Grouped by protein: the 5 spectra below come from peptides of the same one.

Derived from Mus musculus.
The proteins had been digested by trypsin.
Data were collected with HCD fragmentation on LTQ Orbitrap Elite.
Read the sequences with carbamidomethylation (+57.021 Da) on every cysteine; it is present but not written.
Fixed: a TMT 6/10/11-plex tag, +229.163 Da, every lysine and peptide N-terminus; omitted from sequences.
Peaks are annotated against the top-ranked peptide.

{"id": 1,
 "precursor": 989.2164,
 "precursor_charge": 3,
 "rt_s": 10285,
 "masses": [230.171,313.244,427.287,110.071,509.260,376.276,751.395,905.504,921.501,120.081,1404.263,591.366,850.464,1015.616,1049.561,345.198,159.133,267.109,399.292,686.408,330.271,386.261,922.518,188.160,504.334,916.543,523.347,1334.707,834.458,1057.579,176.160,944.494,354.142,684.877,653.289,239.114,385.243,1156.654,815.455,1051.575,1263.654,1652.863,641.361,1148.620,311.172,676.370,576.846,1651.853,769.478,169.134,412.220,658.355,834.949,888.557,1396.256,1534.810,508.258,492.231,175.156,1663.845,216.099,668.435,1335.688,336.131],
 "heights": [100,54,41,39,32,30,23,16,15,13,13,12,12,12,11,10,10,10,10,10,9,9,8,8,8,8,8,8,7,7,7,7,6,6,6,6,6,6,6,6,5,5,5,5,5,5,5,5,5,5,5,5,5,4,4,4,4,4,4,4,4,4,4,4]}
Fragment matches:
y1: 376.28
y2: 523.35
y3: 686.41
y4: 815.46
y5: 944.49
y6: 1057.58
y7: 1156.65
b1: 345.20
b2: 508.26
b5: 1051.58
b10 2+: 905.50
imm(F): 120.08
whole tag: 230.17
Best match: DYGKESQAKDVIEEYFK
Match probability: 0.99
Other candidates: -

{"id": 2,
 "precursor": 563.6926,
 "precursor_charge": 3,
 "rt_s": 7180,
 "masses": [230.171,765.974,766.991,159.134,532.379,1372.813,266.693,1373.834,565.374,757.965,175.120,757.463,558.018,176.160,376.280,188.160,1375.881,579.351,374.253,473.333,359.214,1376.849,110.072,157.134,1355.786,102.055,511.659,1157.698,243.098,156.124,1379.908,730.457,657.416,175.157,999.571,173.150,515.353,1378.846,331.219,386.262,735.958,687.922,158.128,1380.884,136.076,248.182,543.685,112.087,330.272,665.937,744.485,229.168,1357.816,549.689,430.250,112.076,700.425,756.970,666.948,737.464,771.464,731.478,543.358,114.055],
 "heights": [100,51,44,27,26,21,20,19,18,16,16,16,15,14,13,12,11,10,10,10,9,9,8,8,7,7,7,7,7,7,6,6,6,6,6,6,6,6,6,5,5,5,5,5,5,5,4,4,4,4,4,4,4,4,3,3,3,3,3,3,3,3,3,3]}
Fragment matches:
y1: 175.12
y2: 532.38
y2 2+: 266.69
y8 2+: 665.94
b1: 359.21
b2: 430.25
b7: 1157.70
b7 2+: 579.35
y2-NH3: 515.35
y8-NH3 2+: 657.42
a1: 331.22
precursor-NH3 3+: 558.02
imm(E): 102.06
imm(R-NH3): 112.09
whole tag: 230.17
Best match: EAAKALDKR
Match probability: 0.95
Other candidates: -

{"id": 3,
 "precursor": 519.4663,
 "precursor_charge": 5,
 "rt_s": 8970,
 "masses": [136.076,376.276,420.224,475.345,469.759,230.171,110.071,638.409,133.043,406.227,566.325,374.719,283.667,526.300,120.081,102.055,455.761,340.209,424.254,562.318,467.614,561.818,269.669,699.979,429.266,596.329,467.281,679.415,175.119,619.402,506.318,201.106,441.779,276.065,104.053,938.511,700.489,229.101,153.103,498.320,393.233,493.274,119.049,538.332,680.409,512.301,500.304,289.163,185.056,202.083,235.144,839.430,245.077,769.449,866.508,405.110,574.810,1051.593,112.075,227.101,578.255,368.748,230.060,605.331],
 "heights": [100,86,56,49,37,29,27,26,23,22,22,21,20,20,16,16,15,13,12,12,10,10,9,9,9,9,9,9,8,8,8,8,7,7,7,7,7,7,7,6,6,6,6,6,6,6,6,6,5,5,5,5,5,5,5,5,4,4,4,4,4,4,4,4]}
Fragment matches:
y1: 376.28
y2: 475.35
y3: 638.41
y4: 769.45
y5: 866.51
b2: 429.27
b3: 566.33
b3 2+: 283.67
b4: 679.42
b4 2+: 340.21
b5 2+: 420.22
b6: 938.51
b6 2+: 469.76
b7: 1051.59
b7 2+: 526.30
b8 2+: 561.82
b9 2+: 605.33
b9-H2O 2+: 596.33
a3: 538.33
int(PM-CO): 201.11
int(SN): 202.08
int(EP): 227.10
int(PM): 229.10
int(DE): 245.08
int(CD): 276.07
int(CDE): 405.11
imm(E): 102.06
imm(M): 104.05
imm(H): 110.07
imm(C(cam)): 133.04
imm(Y): 136.08
whole tag: 230.17
b8 2+ isotope: 562.32
Best match: QAHLCVLASNCDEPMYVK
Match probability: 0.99
Other candidates: -

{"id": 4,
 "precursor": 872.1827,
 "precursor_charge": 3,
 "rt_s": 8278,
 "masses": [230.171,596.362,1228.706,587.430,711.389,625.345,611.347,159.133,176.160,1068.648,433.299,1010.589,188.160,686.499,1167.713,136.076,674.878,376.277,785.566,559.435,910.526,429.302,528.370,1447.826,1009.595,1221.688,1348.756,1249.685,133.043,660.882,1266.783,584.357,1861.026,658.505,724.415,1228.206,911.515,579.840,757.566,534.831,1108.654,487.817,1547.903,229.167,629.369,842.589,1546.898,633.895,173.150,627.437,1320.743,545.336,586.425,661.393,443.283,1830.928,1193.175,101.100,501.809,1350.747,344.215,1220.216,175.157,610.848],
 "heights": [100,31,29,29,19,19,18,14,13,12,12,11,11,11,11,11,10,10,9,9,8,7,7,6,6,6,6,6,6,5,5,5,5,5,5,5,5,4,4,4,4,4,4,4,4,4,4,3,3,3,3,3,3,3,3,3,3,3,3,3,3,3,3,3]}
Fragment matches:
y1: 376.28
y2: 433.30
y3: 596.36
y4: 711.39
y5: 1068.65
y5 2+: 534.83
y6: 1167.71
y6 2+: 584.36
y7: 1266.78
y7 2+: 633.90
b1: 587.43
b2: 686.50
b3: 785.57
b4: 842.59
b5 2+: 501.81
b6 2+: 545.34
b7: 1249.69
b7 2+: 625.35
b8: 1348.76
b8 2+: 674.88
b9: 1447.83
b9 2+: 724.42
b10: 1546.90
a1: 559.44
a2: 658.51
a3: 757.57
a7: 1221.69
imm(C(cam)): 133.04
imm(Y): 136.08
whole tag: 230.17
b10 isotope: 1547.90
Best match: KVVGCSCVVVKDYGK
Match probability: 0.99
Other candidates: -

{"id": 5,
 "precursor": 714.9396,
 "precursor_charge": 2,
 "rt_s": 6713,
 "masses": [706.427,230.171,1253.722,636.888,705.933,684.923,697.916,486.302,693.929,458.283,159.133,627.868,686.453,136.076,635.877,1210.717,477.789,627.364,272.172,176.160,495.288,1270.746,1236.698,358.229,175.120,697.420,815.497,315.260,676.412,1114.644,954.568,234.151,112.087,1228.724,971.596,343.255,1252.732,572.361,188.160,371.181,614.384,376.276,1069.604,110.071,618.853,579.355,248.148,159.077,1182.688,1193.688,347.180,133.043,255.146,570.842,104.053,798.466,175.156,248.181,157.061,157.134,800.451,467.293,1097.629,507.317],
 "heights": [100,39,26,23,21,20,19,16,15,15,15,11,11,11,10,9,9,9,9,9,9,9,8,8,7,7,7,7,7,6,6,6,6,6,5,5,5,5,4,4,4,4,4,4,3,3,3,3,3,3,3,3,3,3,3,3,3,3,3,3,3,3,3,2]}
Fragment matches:
y1: 175.12
y2: 272.17
y4: 686.45
y5: 815.50
y6: 971.60
y6 2+: 486.30
b1: 343.26
b2: 458.28
b3: 614.38
b5: 800.45
b6 2+: 579.36
y2-NH3: 255.15
y5-NH3: 798.47
y6-NH3: 954.57
y6-NH3 2+: 477.79
y7-NH3: 1069.60
b6-NH3 2+: 570.84
a1: 315.26
precursor-H2O 2+: 705.93
precursor-NH3 2+: 706.43
imm(R-NH3): 112.09
whole tag: 230.17
Best match: IDREGKPR
Match probability: 0.99
Other candidates: -

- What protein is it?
  Small ribosomal subunit protein eS12 (Rps12, P63323).

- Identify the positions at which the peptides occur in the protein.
  EAAKALDKR (37-45), QAHLCVLASNCDEPMYVK (46-63), IDREGKPR (94-101), KVVGCSCVVVKDYGK (102-116), DYGKESQAKDVIEEYFK (113-129).

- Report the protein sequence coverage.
  63 of 132 residues; coverage 48%.